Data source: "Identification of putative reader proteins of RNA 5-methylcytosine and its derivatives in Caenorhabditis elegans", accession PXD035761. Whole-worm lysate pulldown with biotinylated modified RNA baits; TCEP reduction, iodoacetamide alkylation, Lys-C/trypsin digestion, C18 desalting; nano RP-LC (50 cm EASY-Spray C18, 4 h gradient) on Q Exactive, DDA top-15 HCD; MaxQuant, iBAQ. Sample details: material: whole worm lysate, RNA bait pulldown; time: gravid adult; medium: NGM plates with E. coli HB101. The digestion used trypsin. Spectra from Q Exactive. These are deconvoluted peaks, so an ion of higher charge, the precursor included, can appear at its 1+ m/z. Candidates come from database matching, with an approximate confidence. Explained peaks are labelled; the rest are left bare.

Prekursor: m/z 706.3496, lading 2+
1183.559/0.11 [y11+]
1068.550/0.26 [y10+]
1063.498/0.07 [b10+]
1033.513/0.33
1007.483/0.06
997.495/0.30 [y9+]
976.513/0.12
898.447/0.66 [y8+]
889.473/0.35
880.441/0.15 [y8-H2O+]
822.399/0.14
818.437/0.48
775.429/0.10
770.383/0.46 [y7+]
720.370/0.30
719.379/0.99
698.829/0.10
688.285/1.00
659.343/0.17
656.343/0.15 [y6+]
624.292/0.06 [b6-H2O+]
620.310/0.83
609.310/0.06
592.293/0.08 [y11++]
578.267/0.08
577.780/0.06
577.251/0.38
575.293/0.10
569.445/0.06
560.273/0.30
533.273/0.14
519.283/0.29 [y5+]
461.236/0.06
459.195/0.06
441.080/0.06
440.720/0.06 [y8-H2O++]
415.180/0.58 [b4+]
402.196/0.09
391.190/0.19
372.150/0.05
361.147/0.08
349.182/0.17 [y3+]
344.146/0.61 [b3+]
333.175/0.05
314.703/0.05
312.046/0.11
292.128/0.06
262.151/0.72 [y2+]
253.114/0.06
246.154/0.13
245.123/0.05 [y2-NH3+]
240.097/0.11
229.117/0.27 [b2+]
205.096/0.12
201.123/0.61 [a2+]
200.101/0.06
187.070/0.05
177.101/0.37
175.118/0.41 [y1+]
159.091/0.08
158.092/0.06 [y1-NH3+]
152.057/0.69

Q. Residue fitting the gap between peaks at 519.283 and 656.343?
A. The interval measures 137.060 and matches histidine (H), residue mass 137.059.

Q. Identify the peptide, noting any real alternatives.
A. DLDAVQNHGISSR
Reliability: confident, 99%

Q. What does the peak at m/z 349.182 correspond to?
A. m/z 349.182 is y3+: the last 3 residues (SSR), charge 1+.